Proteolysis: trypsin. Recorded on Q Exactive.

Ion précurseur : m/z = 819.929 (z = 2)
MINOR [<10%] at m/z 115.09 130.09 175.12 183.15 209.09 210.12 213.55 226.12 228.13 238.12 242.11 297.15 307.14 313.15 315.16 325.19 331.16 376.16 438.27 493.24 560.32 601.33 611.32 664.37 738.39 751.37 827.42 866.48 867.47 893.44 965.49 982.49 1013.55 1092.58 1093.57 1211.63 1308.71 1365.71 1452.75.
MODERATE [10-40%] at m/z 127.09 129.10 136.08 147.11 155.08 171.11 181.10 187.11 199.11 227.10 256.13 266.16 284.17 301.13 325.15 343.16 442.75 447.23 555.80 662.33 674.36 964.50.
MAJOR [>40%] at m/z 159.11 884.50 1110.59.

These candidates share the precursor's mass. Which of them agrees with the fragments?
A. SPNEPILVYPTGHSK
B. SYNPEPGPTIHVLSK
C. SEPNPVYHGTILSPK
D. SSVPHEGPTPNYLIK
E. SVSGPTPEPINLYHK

Best fit: E

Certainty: 99%
Ion assignments:
* 147.11 = y1
* 284.17 = y2
* 447.23 = y3
* 560.32 = y4
* 674.36 = y5
* 884.50 = y7
* 442.75 = y7(2+)
* 1013.55 = y8
* 1110.59 = y9
* 555.80 = y9(2+)
* 1211.63 = y10
* 1308.71 = y11
* 1365.71 = y12
* 1452.75 = y13
* 187.11 = b2
* 331.16 = b4
* 965.49 = b10
* 129.10 = y1-H2O
* 130.09 = y1-NH3
* 266.16 = y2-H2O
* 867.47 = y7-NH3
* 1092.58 = y9-H2O
* 1093.57 = y9-NH3
* 256.13 = b3-H2O
* 313.15 = b4-H2O
* 159.11 = a2
* 127.09 = internal GP-CO
* 155.08 = internal GP
* 171.11 = internal PT-CO
* 181.10 = internal PT-H2O
* 199.11 = internal PT
* 209.09 = internal PE-H2O
* 227.10 = internal PE
* 228.13 = internal IN
* 242.11 = internal SGP
* 301.13 = internal YH
* 325.19 = internal PIN
* 343.16 = internal SGPT
* 438.27 = internal PINL
* 664.37 = internal PEPINL
* 738.39 = internal PINLYH
* 136.08 = immonium Y